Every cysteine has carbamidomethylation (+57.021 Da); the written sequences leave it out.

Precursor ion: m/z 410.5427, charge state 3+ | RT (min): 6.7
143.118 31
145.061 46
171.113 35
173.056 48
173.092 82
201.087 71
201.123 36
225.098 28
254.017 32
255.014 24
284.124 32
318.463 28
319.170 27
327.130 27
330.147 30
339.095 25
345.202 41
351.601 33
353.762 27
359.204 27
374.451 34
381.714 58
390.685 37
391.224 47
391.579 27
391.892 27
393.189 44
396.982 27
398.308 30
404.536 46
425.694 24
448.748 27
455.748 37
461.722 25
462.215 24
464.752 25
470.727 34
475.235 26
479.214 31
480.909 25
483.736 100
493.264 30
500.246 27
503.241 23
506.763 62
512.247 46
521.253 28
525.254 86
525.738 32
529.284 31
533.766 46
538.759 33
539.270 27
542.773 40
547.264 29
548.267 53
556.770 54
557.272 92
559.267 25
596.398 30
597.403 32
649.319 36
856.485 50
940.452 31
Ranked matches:
- LSHSSK(gg)GETAV: secure
PTMs: a diglycine remnant of ubiquitin on K6; Formula: C50H84N16O20; Theoretical neutral mass: 1228.6048 Da; Intensity explained: 15%; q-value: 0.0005; Protein: Frizzled-7 (FZD7, O75084); Taxon: Homo sapiens; Observed mass: 1228.606 Da
Labelled peaks:
171.113: y2-H2O
201.123: b2
404.536: parent-H2O^3
461.722: b8-H2O^2
462.215: b8-NH3^2
470.727: b8^2
512.247: b5
521.253: b9^2
556.770: b10^2
940.452: b8

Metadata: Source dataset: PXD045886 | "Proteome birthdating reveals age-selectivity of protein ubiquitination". The sample is from Homo sapiens. Protein digestion was performed with trypsin. Acquisition: HCD on Orbitrap Fusion Lumos.